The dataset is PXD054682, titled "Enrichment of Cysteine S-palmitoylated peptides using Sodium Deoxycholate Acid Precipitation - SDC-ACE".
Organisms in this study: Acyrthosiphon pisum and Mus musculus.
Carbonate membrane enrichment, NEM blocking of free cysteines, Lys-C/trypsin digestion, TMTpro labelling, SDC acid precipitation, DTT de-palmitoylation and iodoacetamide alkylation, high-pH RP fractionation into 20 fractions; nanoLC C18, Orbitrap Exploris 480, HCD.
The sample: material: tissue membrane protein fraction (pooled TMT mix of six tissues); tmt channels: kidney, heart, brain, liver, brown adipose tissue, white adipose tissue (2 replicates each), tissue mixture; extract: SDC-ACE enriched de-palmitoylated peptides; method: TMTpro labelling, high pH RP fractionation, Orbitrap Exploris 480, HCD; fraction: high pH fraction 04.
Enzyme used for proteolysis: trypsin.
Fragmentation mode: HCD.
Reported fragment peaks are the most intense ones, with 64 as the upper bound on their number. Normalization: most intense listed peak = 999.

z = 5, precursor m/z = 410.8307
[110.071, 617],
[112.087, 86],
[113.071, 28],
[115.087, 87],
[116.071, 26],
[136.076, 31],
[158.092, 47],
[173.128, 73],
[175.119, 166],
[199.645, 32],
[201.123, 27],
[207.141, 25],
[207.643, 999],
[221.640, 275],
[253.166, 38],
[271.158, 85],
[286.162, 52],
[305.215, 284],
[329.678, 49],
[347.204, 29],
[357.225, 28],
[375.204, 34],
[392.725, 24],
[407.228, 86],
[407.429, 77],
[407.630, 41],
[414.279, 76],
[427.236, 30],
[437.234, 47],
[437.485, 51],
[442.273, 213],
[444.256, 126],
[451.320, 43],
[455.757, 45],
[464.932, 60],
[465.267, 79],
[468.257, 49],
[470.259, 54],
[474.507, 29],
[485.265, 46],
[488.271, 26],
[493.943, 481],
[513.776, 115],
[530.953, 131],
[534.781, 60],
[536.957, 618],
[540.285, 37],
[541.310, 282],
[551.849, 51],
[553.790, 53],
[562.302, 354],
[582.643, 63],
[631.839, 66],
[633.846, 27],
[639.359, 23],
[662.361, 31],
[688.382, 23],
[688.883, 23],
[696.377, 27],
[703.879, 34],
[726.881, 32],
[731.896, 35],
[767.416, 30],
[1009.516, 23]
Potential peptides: {"[+304.2071]-HESLRPGGQSRPPTAR": "high"}
PTMs: a TMTpro tag on the N-terminus
Formula: C80[13C]7H145N29[15N]2O26
Calculated monoisotopic mass: 2049.1153 Da
Precursor error: +0.9 ppm
Share of listed intensity explained: 70%
Species: Mus musculus
Precursor neutral mass: 2049.117 Da
Stretches of unproven order: G8-Q9, S10-R11, T14-A15
Identified fragments: 536.957 is y15+++; 110.071 is imm. H; 493.943 is y14+++; 562.302 is y11++; 305.215 is tag ion; 541.310 is y5+; 221.640 is b1++; 442.273 is b1+; 175.119 is y1+; 444.256 is y4+; 513.776 is y10++; 407.228 is p-H2O^5; 112.087 is imm. R-NH3; 271.158 is y5++; 465.267 is y13+++ iso1; 407.429 is p-NH3^5; 414.279 is a1+; 173.128 is int SL-CO; 631.839 is y12-NH3++; 464.932 is y13+++; 553.790 is y11-NH3++; 286.162 is b2++; 329.678 is b3++; 158.092 is y1-NH3+; 485.265 is y9++; 455.757 is b5-NH3++; 407.630 is p-NH3^5 iso1; 731.896 is y14-NH3++; 375.204 is y11+++; 427.236 is y12+++; 767.416 is y7-NH3+; 347.204 is y3+; 357.225 is int SLR; 201.123 is int SL; 633.846 is b9++; 392.725 is y7++; 1009.516 is y10-NH3+; 688.883 is y13-NH3++ iso1; 688.382 is y13-NH3++